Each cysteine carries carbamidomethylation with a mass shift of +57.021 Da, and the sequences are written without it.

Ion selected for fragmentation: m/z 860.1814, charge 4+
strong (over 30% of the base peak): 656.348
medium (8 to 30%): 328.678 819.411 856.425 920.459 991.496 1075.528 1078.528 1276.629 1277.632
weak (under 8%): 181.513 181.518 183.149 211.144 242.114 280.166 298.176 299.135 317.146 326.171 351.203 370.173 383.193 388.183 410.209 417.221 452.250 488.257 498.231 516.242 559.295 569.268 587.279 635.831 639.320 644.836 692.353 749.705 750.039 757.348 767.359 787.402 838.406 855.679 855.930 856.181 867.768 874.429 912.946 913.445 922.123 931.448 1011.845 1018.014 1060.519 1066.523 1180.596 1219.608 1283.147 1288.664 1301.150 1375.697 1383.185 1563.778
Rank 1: ASSAAGAASTVGPGAARPDTAGPLDPLSATYPAAGAGGR (0.99)
PTMs: none | Calculated mass: 3436.6971 Da | Error: -0.2 ppm | Share of listed intensity explained: 82% | Bonds covered: 18 of 38
Fragment assignments: [(183.15, "int(PL-CO)"), (211.14, "int(PL)"), (280.17, "int(PLS-H2O)"), (298.18, "int(PLS)"), (299.14, "b4-H2O"), (317.15, "b4"), (326.17, "int(PLD)"), (328.68, "y8(2+)"), (370.17, "b5-H2O"), (383.19, "int(GPLD)"), (388.18, "b5"), (410.21, "y9(2+)"), (417.22, "y5"), (488.26, "y6"), (498.23, "b7-H2O"), (516.24, "b7"), (559.30, "y7"), (569.27, "b8-H2O"), (587.28, "b8"), (635.83, "y14-H2O(2+)"), (639.32, "y8-NH3"), (644.84, "y14(2+)"), (656.35, "y8"), (692.35, "b17(2+)"), (757.35, "b10-H2O"), (819.41, "y9"), (855.68, "precursor-H2O(4+)"), (855.93, "precursor-NH3(4+)"), (856.18, "precursor-NH3(4+) M+1"), (856.43, "b11-H2O"), (874.43, "b11"), (912.95, "b22(2+)"), (913.45, "b12-H2O"), (920.46, "y10"), (931.45, "b12"), (991.50, "y11"), (1018.01, "b24(2+)"), (1060.52, "y12-H2O"), (1066.52, "b25-H2O(2+)"), (1075.53, "b25(2+)"), (1078.53, "y12"), (1180.60, "b27(2+)"), (1288.66, "y14"), (1301.15, "b30-H2O(2+)"), (1383.19, "b31-NH3(2+)")]

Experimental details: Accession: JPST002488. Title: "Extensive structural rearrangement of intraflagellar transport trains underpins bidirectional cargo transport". The sample was taken from Chlamydomonas reinhardtii. Sample conditions: strain: CC-4422 (dhc1b-3, mt+); genotype: dhc1b-3 temperature-sensitive dynein-2 heavy chain mutant; material: cilia; treatment: 34 °C for 10 hours, in situ DSSO cross-linking; medium: Tris-acetate-phosphate (TAP); extract: DSSO cross-linked peptides, size exclusion chromatography fraction; fraction: SEC B2. Proteins were subjected to digestion with trypsin. MS instrument: Orbitrap Eclipse.